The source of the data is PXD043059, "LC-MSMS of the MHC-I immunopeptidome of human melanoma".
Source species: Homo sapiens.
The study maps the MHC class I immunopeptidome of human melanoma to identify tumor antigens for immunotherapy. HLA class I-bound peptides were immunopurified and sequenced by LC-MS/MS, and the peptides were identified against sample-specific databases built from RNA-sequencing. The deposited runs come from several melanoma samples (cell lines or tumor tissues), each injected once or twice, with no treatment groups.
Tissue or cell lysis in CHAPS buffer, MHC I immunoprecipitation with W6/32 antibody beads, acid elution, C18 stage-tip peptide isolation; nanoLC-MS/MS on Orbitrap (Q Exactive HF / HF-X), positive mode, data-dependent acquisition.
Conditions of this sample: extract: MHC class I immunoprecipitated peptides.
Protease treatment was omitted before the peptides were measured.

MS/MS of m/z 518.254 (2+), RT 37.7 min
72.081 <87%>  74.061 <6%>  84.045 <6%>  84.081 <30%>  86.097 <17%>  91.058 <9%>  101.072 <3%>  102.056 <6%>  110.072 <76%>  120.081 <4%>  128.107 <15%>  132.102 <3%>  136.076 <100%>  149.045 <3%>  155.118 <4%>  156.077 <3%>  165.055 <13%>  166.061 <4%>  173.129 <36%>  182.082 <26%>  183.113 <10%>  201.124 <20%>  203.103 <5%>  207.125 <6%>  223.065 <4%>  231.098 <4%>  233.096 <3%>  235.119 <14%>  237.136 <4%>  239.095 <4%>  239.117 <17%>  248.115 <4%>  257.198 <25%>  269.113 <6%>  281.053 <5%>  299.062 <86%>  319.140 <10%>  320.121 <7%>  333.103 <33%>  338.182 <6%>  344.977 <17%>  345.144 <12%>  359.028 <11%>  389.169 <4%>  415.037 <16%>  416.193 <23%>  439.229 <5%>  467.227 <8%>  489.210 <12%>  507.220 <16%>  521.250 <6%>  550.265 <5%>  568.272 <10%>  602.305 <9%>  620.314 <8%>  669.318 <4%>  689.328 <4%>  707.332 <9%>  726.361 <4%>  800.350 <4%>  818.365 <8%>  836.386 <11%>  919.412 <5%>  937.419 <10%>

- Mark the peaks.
  imm. V 72.081; imm. T 74.061; imm. H 110.072; imm. Y 136.076; y1 182.082; b2 239.117; y2 319.140; y3 416.193; b5 521.250; b6-H2O 602.305; b6 620.314; y6 726.361

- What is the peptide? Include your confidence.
  HTAPNVPHY [0.99]